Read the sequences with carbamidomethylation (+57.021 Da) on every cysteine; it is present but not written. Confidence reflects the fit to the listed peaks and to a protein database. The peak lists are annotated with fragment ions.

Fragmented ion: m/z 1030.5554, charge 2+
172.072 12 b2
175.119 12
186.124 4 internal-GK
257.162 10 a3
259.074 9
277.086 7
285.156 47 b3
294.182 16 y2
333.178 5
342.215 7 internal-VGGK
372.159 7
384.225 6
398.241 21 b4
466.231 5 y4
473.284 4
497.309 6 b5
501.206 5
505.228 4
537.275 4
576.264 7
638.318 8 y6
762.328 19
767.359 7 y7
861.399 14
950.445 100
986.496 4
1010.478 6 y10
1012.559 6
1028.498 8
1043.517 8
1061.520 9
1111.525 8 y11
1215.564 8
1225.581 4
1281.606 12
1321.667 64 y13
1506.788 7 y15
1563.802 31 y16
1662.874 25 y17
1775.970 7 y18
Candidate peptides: {"GNIIVGGKPITGSVETAGDFK": "99%"}
Chemical formula: C91H150N24O30
Calculated monoisotopic mass: 2059.0950 Da
Precursor mass error: +0.6 ppm
Intensity explained: 53%
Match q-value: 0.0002
Protein: Penicillin-binding protein A (pbpA2, A0ABY3YZR8)
Position in protein: 53-73
Neutral mass: 2059.096 Da
Order taken from the database: G1-N2, G7-K8, P9-I10, G12-V14, T16-A17, G18-D19, F20-K21

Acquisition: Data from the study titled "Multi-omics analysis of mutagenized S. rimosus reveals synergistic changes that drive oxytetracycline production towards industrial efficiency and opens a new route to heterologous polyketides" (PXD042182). The biological source of the sample is Streptomyces rimosus subsp. rimosus. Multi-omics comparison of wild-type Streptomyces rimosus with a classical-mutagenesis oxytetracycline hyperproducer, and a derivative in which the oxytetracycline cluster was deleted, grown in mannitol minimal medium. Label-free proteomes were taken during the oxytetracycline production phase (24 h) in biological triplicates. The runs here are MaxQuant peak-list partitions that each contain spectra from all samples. Recorded for this sample: material: cells. Cleavage enzyme: trypsin. Measured on Q Exactive HF. Multiply charged fragments may be listed at their singly charged m/z, since the data were charge-deconvoluted.